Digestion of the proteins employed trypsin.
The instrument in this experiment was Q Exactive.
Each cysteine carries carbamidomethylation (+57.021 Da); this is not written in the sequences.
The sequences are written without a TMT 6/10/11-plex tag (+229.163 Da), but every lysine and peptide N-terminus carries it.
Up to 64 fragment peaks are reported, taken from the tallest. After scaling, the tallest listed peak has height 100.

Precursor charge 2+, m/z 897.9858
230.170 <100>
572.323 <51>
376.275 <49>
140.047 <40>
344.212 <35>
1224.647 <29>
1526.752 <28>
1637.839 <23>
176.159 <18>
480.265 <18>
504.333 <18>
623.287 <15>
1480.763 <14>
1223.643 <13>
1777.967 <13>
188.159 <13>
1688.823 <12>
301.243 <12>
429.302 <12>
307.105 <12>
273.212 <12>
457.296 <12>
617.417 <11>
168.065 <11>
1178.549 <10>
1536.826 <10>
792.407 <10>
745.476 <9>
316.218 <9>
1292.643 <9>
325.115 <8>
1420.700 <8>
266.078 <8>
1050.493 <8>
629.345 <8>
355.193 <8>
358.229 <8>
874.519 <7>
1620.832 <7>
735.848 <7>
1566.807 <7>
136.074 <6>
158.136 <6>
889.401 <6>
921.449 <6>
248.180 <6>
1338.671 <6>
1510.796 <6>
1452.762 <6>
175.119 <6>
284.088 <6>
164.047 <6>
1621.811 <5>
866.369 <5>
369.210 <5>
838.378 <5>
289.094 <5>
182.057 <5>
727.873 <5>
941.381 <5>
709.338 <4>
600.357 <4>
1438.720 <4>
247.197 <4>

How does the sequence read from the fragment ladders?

Precursor m/z 897.9858, charge 2+, neutral mass 1793.957 Da.

y-ion series, C-terminus onward, starting at 19.018 (water plus a proton):
y1 376.275: +357.257 = K(+229.16)
y2 504.333: +128.058 = Q
y3 617.417: +113.084 = L/I
y4 745.476: +128.059 = Q
y5 874.519: +129.043 = E
y? 1223.643: +349.124 = possibly W + Y (order not shown)
y? 1338.671: +115.028 = D
Intact peptide (MH+) less the final y ion: 456.29 = possibly A + R, or L/I + N, or Q + V, after taking off the terminal +229.16 (order not shown)

b series | from N-terminus | start H+ (1.007):
b1 344.212: +343.205 = N with the terminal +229.16
b2 457.296: +113.084 = L/I
b3 572.323: +115.027 = D
b4 629.345: +57.022 = G
b5 792.407: +163.062 = Y
b6 921.449: +129.042 = E
b7 1050.493: +129.044 = E
b8 1178.549: +128.056 = Q
Delta mass, final b ion to full peptide (MH+ minus water): 598.40 = residues left unassigned

Matched peptide: NIDGYEEQLQK. Calculated mass: 1793.957 Da. The masses do not tell L from I, so that choice is not read from the ladders.

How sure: very high
Marked peaks: 136.07 = immonium Y, 230.17 = whole tag, 316.22 = a1+, 344.21 = b1+, 376.28 = y1+, 429.30 = a2+, 457.30 = b2+, 504.33 = y2+, 572.32 = b3+, 617.42 = y3+, 629.35 = b4+, 745.48 = y4+, 792.41 = b5+, 874.52 = y5+, 921.45 = b6+, 1050.49 = b7+, 1178.55 = b8+, 1223.64 = y8+, 1338.67 = y9+